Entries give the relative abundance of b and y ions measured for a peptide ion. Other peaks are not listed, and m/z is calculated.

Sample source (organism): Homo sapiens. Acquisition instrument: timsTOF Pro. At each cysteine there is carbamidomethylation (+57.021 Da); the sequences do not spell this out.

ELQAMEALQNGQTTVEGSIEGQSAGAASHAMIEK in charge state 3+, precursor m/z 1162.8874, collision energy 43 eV
371.193 (37) <b3>
442.230 (31) <b4>
443.726 (7) <y8^2>
520.280 (34) <y4>
573.270 (45) <b5>
650.819 (47) <y13^2>
773.350 (96) <b7>
800.393 (64) <y16^2>
886.434 (41) <b8>
886.445 (26) <y8>
1037.000 (46) <y21^2>
1085.541 (15) <y11>
1087.523 (63) <y22^2>
1151.553 (100) <y23^2>
1237.085 (62) <y25^2>
1301.114 (62) <y26^2>
1414.663 (33) <b13>

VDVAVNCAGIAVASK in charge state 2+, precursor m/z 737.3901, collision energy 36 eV
314.171 (100) <b3>
385.208 (72) <b4>
404.250 (33) <y4>
475.287 (42) <y5>
484.277 (78) <b5>
645.393 (88) <y7>
716.430 (61) <y8>
876.461 (42) <y9>
990.504 (27) <y10>
1070.530 (59) <b11>

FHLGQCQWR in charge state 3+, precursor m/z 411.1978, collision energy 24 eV
285.135 (61) <b2>
361.198 (100) <y2>
372.168 (56) <b6^2>
398.219 (47) <b3>
455.240 (48) <b4>
489.257 (50) <y3>
529.237 (42) <b8^2>
583.299 (39) <b5>
649.287 (54) <y4>
743.329 (71) <b6>
834.368 (83) <y6>

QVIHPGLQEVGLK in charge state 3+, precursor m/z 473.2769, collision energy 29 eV
260.197 (96) <y2>
317.218 (82) <y3>
416.287 (100) <y4>
470.777 (74) <y9^2>
478.277 (48) <b4>
501.772 (7) <b9^2>
539.306 (32) <y10^2>
545.329 (48) <y5>
575.330 (52) <b5>
632.352 (34) <b6>
673.388 (19) <y6>
745.436 (48) <b7>
786.472 (47) <y7>
843.493 (42) <y8>
873.494 (38) <b8>
940.546 (27) <y9>
1002.537 (60) <b9>